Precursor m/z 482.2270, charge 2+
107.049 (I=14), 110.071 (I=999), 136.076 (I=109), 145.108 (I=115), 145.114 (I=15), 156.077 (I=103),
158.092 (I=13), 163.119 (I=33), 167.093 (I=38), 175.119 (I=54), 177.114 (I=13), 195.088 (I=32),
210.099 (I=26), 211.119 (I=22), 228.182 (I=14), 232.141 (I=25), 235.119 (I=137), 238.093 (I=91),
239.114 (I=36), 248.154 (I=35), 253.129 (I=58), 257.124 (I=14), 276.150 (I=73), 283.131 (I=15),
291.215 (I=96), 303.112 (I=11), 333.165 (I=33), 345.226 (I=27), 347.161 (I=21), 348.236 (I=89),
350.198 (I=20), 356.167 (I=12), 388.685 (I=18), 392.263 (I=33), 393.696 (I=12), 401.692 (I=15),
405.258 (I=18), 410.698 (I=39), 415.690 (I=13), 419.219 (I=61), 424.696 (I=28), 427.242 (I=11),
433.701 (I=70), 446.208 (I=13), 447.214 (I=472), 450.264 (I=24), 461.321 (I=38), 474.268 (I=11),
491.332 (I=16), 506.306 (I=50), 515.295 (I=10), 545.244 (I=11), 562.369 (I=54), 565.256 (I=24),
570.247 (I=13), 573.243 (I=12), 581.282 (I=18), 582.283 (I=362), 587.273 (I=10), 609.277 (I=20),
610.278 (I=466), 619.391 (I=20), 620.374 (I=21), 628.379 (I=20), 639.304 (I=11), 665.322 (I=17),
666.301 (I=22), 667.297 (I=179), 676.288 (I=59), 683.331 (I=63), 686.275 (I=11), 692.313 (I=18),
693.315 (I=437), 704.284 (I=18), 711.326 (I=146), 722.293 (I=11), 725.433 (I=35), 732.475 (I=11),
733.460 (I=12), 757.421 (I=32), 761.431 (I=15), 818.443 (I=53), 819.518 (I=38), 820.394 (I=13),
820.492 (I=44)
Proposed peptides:
#1 [iTRAQ4plex]-MGNYTHP: secure
Calculated mass: 962.4402 Da; Precursor error: -0.8 ppm; Intensity explained: 64%; Bond coverage: 5 of 6; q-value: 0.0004; Protein: Cilia- and flagella-associated protein 77 (Cfap77, A0A087WRI3); Position in protein: 277-283; Organism: Mus musculus; Measured neutral mass: 962.439 Da; Order taken from the database: G2-N3
Ion assignments: 110.071 imm. H | 136.076 imm. Y | 145.108 intact tag | 211.119 internal-TH-28 | 235.119 y2-18 | 239.114 internal-TH | 248.154 a1 | 253.129 y2 | 276.150 b1 | 415.690 b6-18^2 | 419.219 a3 | 424.696 b6^2 | 447.214 b3 | 582.283 a4 | 610.278 b4 | 683.331 a5 | 693.315 b5-18 | 711.326 b5

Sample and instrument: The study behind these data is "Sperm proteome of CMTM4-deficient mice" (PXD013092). The origin of the sample is Mus musculus. Recorded for this sample: material: sperm; itraq mix: Cmtm4 knockout and wild type. The peptides come from proteins digested with trypsin. Tandem mass spectra were obtained on Q Exactive.